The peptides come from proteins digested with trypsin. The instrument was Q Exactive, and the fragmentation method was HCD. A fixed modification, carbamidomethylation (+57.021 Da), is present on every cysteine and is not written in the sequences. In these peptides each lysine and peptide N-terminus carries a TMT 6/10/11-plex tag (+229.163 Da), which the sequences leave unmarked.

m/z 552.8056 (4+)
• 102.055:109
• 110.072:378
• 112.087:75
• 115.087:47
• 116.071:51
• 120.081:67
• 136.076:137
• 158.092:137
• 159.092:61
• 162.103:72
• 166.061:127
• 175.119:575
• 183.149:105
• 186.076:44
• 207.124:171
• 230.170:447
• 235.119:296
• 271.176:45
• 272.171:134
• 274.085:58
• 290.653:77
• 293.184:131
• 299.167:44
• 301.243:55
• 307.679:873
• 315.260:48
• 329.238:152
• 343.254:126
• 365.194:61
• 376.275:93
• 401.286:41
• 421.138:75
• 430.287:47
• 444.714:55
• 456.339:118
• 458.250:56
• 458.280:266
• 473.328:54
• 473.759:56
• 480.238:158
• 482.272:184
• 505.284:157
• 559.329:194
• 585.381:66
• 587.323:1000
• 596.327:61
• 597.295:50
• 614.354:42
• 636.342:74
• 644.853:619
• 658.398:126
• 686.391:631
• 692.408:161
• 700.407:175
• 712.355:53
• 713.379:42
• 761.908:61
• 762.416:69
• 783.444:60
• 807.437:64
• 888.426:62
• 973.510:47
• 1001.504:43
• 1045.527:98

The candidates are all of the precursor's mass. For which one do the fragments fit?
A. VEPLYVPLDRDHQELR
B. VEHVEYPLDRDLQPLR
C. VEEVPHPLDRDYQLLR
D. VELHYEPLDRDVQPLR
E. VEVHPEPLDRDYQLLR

Result: C, VEEVPHPLDRDYQLLR. Matches among the b and y ions: 3 for A, 4 for B, 14 for C, 3 for D and 9 for E.

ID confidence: secure
Assigned peaks: Imm-E 102.06 | Imm-H 110.07 | Imm-R-NH3 112.09 | Imm-Y 136.08 | y1-NH3+ 158.09 | y1+ 175.12 | int. PH-CO 207.12 | tag ion 230.17 | int. PH 235.12 | y2-NH3+ 271.18 | a1+ 301.24 | b1+ 329.24 | y3+ 401.29 | a2+ 430.29 | b2+ 458.28 | y7-NH3++ 473.76 | y7++ 482.27 | a3+ 559.33 | b3+ 587.32 | y9++ 596.33 | int. PLDRD 597.30 | y10-NH3++ 636.34 | y10++ 644.85 | a4+ 658.40 | b4+ 686.39 | y5+ 692.41 | y11++ 713.38 | y12++ 761.91 | y12++ isotope 762.42 | b5+ 783.44 | y6+ 807.44